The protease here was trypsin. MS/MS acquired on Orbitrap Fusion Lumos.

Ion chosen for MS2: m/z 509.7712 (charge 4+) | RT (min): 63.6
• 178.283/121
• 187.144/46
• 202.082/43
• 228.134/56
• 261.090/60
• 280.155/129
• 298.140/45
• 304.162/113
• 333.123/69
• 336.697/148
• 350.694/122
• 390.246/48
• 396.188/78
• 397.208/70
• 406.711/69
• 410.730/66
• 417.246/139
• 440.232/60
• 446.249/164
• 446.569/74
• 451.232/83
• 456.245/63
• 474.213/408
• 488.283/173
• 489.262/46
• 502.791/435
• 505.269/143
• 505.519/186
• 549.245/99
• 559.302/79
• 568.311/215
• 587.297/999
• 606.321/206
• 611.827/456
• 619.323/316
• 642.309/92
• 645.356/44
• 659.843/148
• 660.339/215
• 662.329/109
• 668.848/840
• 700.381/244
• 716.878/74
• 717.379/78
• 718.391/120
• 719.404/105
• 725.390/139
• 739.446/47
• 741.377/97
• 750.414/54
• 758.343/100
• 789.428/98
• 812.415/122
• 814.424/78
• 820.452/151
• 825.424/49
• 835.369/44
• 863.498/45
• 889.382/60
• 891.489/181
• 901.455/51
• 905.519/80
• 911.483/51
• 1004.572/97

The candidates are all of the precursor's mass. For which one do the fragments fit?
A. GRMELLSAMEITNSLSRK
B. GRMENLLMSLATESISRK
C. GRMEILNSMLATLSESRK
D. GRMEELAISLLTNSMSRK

The answer is C, GRMEILNSMLATLSESRK.

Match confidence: 99%
Marked peaks: 587.297 (b5) | 668.848 (y12++) | 611.827 (y11++) | 502.791 (y9++) | 474.213 (b4) | 700.381 (b6) | 660.339 (y12-H2O++ 13C) | 568.311 (y10++) | 606.321 (y5) | 505.519 (precursor-NH3++++) | 891.489 (y8) | 446.249 (y8++) | 820.452 (y7) | 659.843 (y12-H2O++) | 505.269 (precursor-H2O++++) | 725.390 (y13++) | 350.694 (b6++) | 719.404 (y6) | 1004.572 (y9) | 451.232 (b8++) | 559.302 (y10-H2O++) | 814.424 (b7) | 717.379 (y13-NH3++ 13C) | 716.878 (y13-NH3++) | 333.123 (internal-NSM) | 410.730 (y7++) | 261.090 (internal-ME) | 228.134 (internal-LN) | 901.455 (b8) | 390.246 (y3) | 202.082 (internal-NS)